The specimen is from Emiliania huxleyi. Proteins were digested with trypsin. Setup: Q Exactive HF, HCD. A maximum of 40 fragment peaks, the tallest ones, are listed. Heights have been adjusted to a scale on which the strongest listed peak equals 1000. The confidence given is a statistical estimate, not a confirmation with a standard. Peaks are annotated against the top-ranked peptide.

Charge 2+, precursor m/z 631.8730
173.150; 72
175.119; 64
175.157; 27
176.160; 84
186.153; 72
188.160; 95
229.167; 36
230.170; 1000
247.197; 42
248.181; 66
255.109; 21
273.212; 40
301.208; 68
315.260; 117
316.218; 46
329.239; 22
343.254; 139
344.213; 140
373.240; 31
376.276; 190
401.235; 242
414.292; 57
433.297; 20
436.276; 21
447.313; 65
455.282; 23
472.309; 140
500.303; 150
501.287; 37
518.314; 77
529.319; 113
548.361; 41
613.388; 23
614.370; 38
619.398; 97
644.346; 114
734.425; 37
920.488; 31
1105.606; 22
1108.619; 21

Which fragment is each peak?
whole tag: 230.170
a1: 315.260
b1: 343.254
y1: 376.276
b2: 414.292
y2: 447.313
b3: 529.319
y3: 548.361
y4: 619.398
b4: 644.346
y5: 734.425
y7: 920.488

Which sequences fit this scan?
(tmt)-LADDATAK(tmt)
Match probability: 99%
Competing matches: -

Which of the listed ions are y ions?
y1, y2, y3, y4, y5 and y7.